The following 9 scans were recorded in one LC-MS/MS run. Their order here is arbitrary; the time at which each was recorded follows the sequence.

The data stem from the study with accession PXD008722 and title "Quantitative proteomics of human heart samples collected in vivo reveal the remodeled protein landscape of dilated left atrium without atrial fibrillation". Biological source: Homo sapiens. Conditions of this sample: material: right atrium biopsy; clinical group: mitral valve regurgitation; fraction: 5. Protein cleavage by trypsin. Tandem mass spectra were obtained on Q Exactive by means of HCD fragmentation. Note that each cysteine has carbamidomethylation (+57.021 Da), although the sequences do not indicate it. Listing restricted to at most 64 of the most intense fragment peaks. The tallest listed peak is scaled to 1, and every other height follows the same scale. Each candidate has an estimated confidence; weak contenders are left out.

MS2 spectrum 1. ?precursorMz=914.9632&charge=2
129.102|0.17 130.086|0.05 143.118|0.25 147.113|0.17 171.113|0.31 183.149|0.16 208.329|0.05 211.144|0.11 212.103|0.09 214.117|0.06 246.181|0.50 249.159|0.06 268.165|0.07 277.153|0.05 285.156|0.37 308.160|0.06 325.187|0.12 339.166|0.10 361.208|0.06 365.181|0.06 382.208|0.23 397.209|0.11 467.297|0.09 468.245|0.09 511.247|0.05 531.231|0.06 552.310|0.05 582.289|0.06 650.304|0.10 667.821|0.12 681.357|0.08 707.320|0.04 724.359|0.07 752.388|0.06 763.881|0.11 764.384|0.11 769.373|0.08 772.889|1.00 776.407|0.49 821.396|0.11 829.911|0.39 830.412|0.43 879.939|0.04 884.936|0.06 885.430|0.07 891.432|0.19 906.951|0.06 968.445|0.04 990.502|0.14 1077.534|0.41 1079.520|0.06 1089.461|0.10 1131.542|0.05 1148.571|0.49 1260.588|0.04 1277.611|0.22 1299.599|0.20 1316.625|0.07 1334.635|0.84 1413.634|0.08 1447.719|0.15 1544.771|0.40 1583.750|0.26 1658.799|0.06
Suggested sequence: AVNPLGEASVDCRVDVK [99%]
Annotation: 147.113 y1, 246.181 y2, 361.208 y3, 776.407 y6, 891.432 y7, 990.502 y8, 1077.534 y9, 1148.571 y10, 1277.611 y11, 1334.635 y12, 667.821 y12(2+), 1447.719 y13, 724.359 y13(2+), 1544.771 y14, 772.889 y14(2+), 1658.799 y15, 829.911 y15(2+), 171.113 b2, 285.156 b3, 382.208 b4, 552.310 b6, 681.357 b7, 752.388 b8, 1583.750 b15, 129.102 y1-H2O, 130.086 y1-NH3, 1131.542 y10-NH3, 1260.588 y11-NH3, 1316.625 y12-H2O, 763.881 y14-H2O(2+), 821.396 y15-NH3(2+), 365.181 b4-NH3, 143.118 a2, 183.149 internal-PL-CO, 211.144 internal-PL, 212.103 internal-NP, 214.117 internal-VN, 268.165 internal-PLG, 325.187 internal-NPL, 397.209 internal-PLGE, 468.245 internal-PLGEA, 531.231 internal-VDCR, 764.384 y14-H2O(2+) 13C, 830.412 y15(2+) 13C
Elution time: 34.5 minutes

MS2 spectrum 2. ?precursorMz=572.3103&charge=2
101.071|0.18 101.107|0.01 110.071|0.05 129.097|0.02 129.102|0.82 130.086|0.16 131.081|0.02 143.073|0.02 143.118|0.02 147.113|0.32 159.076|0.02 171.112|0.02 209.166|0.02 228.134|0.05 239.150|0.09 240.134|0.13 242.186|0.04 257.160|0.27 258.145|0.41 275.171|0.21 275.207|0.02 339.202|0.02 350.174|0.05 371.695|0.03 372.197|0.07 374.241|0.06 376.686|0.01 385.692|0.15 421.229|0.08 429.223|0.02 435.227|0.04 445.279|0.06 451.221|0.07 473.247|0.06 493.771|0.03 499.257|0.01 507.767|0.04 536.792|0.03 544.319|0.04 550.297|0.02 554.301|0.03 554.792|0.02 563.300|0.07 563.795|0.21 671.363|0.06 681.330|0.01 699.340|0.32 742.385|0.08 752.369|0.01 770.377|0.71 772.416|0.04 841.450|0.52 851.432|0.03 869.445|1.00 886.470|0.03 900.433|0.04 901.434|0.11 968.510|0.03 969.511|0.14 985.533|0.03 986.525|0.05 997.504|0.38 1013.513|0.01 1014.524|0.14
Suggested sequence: ASGRTPEAVQK [99%]
Annotation: 147.113 y1, 275.171 y2, 374.241 y3, 445.279 y4, 671.363 y6, 772.416 y7, 985.533 y9, 536.792 y10(2+), 159.076 b2, 372.197 b4, 473.247 b5, 699.340 b7, 350.174 b7(2+), 770.377 b8, 385.692 b8(2+), 869.445 b9, 435.227 b9(2+), 997.504 b10, 499.257 b10(2+), 129.102 y1-H2O, 130.086 y1-NH3, 257.160 y2-H2O, 258.145 y2-NH3, 968.510 y9-NH3, 681.330 b7-H2O, 752.369 b8-H2O, 376.686 b8-H2O(2+), 851.432 b9-H2O, 131.081 a2, 742.385 a8, 841.450 a9, 969.511 a10, 563.300 precursor-H2O(2+), 563.795 precursor-NH3(2+), 143.118 internal-AV-CO, 171.112 internal-AV, 228.134 internal-VQ, 101.071 imm Q, 101.107 imm K
Elution time: 6.9 minutes

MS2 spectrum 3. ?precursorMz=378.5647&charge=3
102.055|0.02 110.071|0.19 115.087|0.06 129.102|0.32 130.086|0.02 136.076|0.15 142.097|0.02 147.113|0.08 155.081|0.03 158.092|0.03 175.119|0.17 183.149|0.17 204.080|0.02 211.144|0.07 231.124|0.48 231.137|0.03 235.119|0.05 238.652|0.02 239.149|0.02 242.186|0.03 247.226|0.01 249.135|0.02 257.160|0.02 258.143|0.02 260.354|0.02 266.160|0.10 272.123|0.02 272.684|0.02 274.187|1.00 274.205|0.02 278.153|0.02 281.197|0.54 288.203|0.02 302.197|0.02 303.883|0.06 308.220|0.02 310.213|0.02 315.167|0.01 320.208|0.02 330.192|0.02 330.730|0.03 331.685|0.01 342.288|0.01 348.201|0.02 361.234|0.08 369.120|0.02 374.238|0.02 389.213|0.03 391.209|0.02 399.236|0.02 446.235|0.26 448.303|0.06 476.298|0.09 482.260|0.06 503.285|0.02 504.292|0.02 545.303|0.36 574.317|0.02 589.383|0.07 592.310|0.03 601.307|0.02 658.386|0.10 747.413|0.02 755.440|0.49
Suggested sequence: IKHPIVGDVR [99%]
Annotation: 175.119 y1, 274.187 y2, 389.213 y3, 446.235 y4, 545.303 y5, 658.386 y6, 755.440 y7, 242.186 b2, 476.298 b4, 238.652 b4(2+), 589.383 b5, 158.092 y1-NH3, 257.160 y2-NH3, 361.234 b3-H2O, 448.303 a4, 183.149 internal-PI-CO, 211.144 internal-PI, 235.119 internal-HP, 266.160 internal-KH, 272.123 internal-VGD, 310.213 internal-PIV, 348.201 internal-HPI, 482.260 internal-PIVGD, 110.071 imm H
Elution time: 14.7 minutes

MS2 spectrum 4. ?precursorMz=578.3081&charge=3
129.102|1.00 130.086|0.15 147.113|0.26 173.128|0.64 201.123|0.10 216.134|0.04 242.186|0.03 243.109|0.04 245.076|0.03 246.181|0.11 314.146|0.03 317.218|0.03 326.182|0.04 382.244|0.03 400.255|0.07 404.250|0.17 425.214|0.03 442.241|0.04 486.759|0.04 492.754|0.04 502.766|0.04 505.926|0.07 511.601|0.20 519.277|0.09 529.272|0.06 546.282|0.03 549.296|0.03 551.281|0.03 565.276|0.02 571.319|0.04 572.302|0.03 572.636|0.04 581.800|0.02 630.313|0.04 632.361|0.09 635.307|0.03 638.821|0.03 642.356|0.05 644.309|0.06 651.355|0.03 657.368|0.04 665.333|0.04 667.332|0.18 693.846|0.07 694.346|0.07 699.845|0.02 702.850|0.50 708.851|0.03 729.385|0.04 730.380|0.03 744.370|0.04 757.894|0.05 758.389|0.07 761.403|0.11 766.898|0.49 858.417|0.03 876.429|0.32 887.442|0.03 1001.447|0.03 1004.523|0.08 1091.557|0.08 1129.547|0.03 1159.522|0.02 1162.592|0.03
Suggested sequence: SLKAGNASKDEIDSAVK [99%]
Annotation: 147.113 y1, 246.181 y2, 317.218 y3, 404.250 y4, 519.277 y5, 632.361 y6, 761.403 y7, 876.429 y8, 1004.523 y9, 502.766 y9(2+), 1091.557 y10, 546.282 y10(2+), 1162.592 y11, 581.800 y11(2+), 638.821 y12(2+), 667.332 y13(2+), 702.850 y14(2+), 766.898 y15(2+), 511.601 y15(3+), 549.296 y16(3+), 201.123 b2, 400.255 b4, 571.319 b6, 642.356 b7, 729.385 b8, 486.759 b10(2+), 551.281 b11(2+), 665.333 b13(2+), 708.851 b14(2+), 744.370 b15(2+), 129.102 y1-H2O, 130.086 y1-NH3, 858.417 y8-H2O, 630.313 y12-NH3(2+), 693.846 y14-H2O(2+), 757.894 y15-H2O(2+), 758.389 y15-NH3(2+), 382.244 b4-H2O, 699.845 b14-H2O(2+), 173.128 a2, 572.302 precursor-H2O(3+), 572.636 precursor-NH3(3+), 216.134 internal-SK, 242.186 internal-LK, 243.109 internal-AGN, 245.076 internal-DE, 314.146 internal-AGNA, 694.346 y14-H2O(2+) 13C
Elution time: 18.2 minutes

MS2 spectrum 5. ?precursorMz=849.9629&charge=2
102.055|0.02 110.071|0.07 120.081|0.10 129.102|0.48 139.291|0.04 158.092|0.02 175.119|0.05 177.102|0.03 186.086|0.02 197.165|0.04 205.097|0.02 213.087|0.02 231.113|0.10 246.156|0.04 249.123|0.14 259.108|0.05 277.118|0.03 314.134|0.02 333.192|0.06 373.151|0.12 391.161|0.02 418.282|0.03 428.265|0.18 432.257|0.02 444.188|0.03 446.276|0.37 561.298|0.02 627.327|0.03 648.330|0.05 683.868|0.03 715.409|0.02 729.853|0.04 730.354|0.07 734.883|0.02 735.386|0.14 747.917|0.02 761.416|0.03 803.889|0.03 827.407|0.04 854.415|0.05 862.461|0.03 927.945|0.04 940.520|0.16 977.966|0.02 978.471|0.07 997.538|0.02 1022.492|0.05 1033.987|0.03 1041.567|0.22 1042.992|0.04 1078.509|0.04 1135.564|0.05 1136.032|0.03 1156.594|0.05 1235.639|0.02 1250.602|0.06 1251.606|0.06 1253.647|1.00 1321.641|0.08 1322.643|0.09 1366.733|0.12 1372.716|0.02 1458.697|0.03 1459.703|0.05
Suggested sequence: GFKLPDTPQGLLGEAR [99%]
Annotation: 175.119 y1, 246.156 y2, 715.409 y7, 940.520 y9, 1041.567 y10, 1156.594 y11, 1253.647 y12, 627.327 y12(2+), 1366.733 y13, 683.868 y13(2+), 747.917 y14(2+), 205.097 b2, 333.192 b3, 446.276 b4, 158.092 y1-NH3, 1235.639 y12-H2O, 428.265 b4-H2O, 177.102 a2, 418.282 a4, 186.086 internal-QG, 213.087 internal-PD, 314.134 internal-PDT, 102.055 imm E, 120.081 imm F
Elution time: 50.0 minutes

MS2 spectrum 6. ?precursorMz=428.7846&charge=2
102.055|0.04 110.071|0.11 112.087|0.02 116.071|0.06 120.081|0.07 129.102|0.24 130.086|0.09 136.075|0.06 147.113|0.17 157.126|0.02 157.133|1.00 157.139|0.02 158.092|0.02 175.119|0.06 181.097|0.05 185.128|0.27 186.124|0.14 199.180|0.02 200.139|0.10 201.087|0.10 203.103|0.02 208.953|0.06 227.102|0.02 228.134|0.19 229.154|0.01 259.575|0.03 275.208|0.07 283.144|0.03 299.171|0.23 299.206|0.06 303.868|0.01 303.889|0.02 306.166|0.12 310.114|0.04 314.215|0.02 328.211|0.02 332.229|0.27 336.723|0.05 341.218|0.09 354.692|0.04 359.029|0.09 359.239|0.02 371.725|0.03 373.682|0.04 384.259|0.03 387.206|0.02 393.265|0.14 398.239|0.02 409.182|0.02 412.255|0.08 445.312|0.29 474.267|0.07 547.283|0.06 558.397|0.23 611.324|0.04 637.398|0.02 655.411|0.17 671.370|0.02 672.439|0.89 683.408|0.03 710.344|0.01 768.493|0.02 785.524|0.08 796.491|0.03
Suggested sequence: ALNLIGKK [99%]
Annotation: 147.113 y1, 275.208 y2, 332.229 y3, 445.312 y4, 558.397 y5, 672.439 y6, 336.723 y6(2+), 785.524 y7, 393.265 y7(2+), 185.128 b2, 299.171 b3, 412.255 b4, 129.102 y1-H2O, 130.086 y1-NH3, 314.215 y3-H2O, 655.411 y6-NH3, 328.211 y6-NH3(2+), 768.493 y7-NH3, 157.133 a2, 384.259 a4, 186.124 internal-GK, 200.139 internal-LN-CO, 228.134 internal-LN, 299.206 internal-IGK, 341.218 internal-LNL, 398.239 internal-NLIG
Elution time: 19.5 minutes

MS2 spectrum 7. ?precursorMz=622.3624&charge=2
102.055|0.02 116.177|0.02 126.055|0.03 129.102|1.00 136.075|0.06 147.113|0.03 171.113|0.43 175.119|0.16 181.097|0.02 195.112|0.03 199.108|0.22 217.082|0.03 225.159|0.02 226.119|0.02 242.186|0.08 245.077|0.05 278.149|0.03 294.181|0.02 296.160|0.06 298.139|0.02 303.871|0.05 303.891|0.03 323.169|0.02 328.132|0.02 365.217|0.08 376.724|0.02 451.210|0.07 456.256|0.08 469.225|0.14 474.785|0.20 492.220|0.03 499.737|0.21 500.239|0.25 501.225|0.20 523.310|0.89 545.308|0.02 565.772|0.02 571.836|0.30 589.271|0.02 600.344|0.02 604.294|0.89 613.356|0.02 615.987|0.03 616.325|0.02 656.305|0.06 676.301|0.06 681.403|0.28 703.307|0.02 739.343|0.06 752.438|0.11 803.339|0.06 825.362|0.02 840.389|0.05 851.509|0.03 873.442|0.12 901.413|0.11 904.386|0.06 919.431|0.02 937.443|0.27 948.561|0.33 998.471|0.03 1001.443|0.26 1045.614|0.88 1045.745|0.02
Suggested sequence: TPPPVAPKPPSR [99%]
Annotation: 175.119 y1, 456.256 y4, 681.403 y6, 752.438 y7, 376.724 y7(2+), 851.509 y8, 948.561 y9, 474.785 y9(2+), 1045.614 y10, 523.310 y10(2+), 571.836 y11(2+), 199.108 b2, 296.160 b3, 181.097 b2-H2O, 278.149 b3-H2O, 545.308 b6-H2O, 171.113 a2, 613.356 precursor-H2O(2+), 195.112 internal-PP, 294.181 internal-PPV, 365.217 internal-PPVA
Elution time: 17.7 minutes

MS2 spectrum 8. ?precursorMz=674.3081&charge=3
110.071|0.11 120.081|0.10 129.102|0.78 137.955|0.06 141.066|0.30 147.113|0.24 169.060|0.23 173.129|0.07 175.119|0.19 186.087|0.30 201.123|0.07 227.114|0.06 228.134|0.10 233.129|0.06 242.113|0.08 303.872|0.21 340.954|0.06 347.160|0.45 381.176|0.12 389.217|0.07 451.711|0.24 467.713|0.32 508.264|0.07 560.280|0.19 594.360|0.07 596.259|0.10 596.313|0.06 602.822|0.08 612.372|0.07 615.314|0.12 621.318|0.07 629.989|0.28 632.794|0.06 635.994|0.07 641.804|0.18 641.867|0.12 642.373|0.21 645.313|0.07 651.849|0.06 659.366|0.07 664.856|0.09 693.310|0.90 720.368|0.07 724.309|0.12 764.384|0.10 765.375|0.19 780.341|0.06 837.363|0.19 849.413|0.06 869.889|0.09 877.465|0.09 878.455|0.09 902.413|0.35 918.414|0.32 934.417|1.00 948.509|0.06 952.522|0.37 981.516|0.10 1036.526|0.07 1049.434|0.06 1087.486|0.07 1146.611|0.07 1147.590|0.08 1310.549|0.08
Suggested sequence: ANPYKHFNDPGSPCFNR [99%]
Annotation: 175.119 y1, 596.259 y4, 693.310 y5, 347.160 y5(2+), 780.341 y6, 837.363 y7, 934.417 y8, 467.713 y8(2+), 1049.434 y9, 1310.549 y11, 724.309 y12(2+), 869.889 y14(2+), 918.414 y15(2+), 186.087 b2, 1087.486 b9, 169.060 b2-NH3, 242.113 internal-PGS, 389.217 internal-PYK, 110.071 imm H, 120.081 imm F
Elution time: 24.7 minutes

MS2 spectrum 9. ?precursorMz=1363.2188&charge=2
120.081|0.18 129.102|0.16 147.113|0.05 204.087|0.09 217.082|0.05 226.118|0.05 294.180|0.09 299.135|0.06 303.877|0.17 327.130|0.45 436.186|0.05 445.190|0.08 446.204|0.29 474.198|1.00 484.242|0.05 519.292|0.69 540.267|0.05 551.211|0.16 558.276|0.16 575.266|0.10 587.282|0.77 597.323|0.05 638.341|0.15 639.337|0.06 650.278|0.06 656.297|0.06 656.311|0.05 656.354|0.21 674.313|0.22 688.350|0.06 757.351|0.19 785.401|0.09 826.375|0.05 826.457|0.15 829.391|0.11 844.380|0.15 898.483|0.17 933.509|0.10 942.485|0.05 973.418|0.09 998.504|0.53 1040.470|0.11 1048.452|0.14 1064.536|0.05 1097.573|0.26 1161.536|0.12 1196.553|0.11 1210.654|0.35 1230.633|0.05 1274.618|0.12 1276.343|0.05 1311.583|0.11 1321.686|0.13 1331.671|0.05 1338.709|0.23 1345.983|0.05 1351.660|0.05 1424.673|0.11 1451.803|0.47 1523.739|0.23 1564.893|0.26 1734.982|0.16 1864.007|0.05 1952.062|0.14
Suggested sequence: (pyro)-QSGAFLSTSEGLILQLVGDAVHPQFK [99%]
Annotation: 147.113 y1, 294.180 y2, 519.292 y4, 656.354 y5, 826.457 y7, 998.504 y9, 1097.573 y10, 1210.654 y11, 1338.709 y12, 1451.803 y13, 1564.893 y14, 1734.982 y16, 1864.007 y17, 327.130 b4, 474.198 b5, 587.282 b6, 674.313 b7, 1048.452 b11, 1161.536 b12, 1274.618 b13, 129.102 y1-H2O, 1321.686 y12-NH3, 656.297 b7-H2O, 757.351 b8-H2O, 844.380 b9-H2O, 973.418 b10-H2O, 299.135 a4, 446.204 a5, 217.082 internal-SE, 226.118 internal-PQ, 120.081 imm F
Elution time: 59.0 minutes